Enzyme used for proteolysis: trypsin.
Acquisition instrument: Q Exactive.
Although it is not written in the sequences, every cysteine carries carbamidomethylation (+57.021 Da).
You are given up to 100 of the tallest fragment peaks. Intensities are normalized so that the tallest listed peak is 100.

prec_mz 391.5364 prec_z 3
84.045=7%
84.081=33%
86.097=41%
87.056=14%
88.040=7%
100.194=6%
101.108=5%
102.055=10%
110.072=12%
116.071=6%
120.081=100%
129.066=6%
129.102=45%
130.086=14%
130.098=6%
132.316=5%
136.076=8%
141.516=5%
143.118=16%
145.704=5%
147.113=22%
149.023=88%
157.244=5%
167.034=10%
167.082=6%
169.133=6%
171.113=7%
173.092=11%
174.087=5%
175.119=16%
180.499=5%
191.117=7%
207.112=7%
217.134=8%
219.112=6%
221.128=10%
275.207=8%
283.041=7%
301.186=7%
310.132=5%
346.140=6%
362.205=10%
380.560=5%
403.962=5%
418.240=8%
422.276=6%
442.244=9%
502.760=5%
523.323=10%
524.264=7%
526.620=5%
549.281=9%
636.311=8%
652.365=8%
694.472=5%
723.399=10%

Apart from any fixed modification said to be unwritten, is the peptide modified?
No, none to report.

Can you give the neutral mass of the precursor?
1171.587 Da, calculated as (m/z − 1.00728) × 3.

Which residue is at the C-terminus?
Lysine (K).

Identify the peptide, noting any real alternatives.
1. NSTFAETFKK: high

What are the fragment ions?
y1 at 147.113, y2 at 275.207, y3 at 422.276, y4 at 523.323, y5 at 652.365, y6 at 723.399, y6(2+) at 362.205, y1-H2O at 129.102, y1-NH3 at 130.086, a1 at 87.056, a2 at 174.087, E-H2O immonium at 84.045, K-NH3 immonium at 84.081, K immonium at 101.108, E immonium at 102.055, F immonium at 120.081

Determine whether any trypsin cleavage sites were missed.
n = 1; after K9.

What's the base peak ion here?
The m/z 120.081 peak is F immonium, meaning the immonium ion of phenylalanine.

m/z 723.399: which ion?
m/z 723.399, ion y6, the last 6 residues (AETFKK), charge 1+.